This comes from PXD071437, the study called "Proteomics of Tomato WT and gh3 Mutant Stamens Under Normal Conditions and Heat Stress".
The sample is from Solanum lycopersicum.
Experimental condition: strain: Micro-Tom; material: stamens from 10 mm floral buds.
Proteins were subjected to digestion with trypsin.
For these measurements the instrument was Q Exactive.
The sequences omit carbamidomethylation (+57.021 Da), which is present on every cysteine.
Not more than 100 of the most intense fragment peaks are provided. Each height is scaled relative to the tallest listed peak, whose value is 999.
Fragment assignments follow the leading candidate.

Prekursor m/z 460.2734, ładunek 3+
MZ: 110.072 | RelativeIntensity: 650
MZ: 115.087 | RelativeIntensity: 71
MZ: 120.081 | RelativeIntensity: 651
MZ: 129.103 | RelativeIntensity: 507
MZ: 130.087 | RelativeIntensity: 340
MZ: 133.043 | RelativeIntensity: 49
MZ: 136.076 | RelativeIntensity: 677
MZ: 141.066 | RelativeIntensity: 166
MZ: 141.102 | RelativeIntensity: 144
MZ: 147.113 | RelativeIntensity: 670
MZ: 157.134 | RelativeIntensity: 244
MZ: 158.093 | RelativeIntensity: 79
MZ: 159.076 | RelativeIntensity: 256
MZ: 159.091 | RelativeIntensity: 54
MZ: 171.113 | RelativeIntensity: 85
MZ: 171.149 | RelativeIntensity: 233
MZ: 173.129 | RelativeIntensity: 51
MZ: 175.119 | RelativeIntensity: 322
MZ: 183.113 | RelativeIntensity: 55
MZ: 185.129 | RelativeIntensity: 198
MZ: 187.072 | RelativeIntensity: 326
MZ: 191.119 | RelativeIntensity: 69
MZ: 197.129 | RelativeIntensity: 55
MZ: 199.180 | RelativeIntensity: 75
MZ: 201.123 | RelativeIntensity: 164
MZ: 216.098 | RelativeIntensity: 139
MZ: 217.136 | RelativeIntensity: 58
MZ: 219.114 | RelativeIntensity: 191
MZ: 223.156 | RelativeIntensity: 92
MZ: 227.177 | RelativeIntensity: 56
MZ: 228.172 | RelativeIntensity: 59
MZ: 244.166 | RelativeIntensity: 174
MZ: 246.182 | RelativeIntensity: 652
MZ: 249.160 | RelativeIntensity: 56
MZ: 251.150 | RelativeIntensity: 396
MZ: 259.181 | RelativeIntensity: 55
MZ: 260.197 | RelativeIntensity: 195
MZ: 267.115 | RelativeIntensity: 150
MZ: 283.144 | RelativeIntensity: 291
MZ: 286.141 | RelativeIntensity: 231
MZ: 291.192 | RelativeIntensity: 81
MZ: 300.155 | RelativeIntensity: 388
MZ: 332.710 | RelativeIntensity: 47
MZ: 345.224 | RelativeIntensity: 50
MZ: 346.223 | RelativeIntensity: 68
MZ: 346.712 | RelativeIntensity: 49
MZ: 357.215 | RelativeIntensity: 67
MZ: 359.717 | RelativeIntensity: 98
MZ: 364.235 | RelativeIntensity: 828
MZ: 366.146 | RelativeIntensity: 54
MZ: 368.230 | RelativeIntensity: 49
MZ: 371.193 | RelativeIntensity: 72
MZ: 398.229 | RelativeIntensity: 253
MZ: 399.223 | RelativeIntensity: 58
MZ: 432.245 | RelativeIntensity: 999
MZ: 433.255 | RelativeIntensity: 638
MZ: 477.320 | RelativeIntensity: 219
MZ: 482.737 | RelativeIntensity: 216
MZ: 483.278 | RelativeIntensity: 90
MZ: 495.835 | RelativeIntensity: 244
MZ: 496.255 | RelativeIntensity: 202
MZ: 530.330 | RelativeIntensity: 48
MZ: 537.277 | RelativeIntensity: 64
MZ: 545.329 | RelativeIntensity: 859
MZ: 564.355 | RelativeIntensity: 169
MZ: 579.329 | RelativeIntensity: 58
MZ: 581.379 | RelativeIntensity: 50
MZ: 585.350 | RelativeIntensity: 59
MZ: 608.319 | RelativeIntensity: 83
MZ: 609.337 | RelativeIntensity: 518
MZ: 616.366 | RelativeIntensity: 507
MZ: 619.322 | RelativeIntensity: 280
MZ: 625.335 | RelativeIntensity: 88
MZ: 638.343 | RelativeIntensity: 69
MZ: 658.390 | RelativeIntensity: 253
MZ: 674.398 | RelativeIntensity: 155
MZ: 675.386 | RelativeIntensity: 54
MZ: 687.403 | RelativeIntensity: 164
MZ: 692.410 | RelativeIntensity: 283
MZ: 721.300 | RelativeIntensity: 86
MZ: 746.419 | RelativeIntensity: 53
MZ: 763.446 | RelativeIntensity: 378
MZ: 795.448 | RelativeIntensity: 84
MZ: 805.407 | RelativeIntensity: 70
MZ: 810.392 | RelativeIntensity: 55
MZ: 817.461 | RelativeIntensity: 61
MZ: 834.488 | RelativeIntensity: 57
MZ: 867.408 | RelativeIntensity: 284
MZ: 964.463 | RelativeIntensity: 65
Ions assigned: y1 = 147.113; y2 = 246.182; y4 = 432.245; y5 = 545.329; y6 = 616.366; y7 = 687.403; b2 = 227.177; b3 = 364.235; b4 = 477.320; b5 = 564.355; b6 = 692.410; b6 2+ = 346.712; b7 = 763.446; b8 = 834.488; y1-H2O = 129.103; y1-NH3 = 130.087; y2-H2O = 228.172; y3-H2O = 357.215; b3-H2O = 346.223; b6-H2O = 674.398; b6-NH3 = 675.386; b7-NH3 = 746.419; b8-NH3 = 817.461; a2 = 199.180; internal GEV = 286.141; internal IGE = 300.155; internal AIGE = 371.193; internal IGEV = 399.223; imm. H = 110.072
Sequences that fit:
1. LIHISQAAIGEVK | firm, 99%
Mods: none
Formula: C62H107N17O18
Precursor mass error: +0.3 ppm
Backbone bonds with an ion: 10 of 12
Observed mass: 1377.798 Da
Order not fixed by the main ion series: G10-E11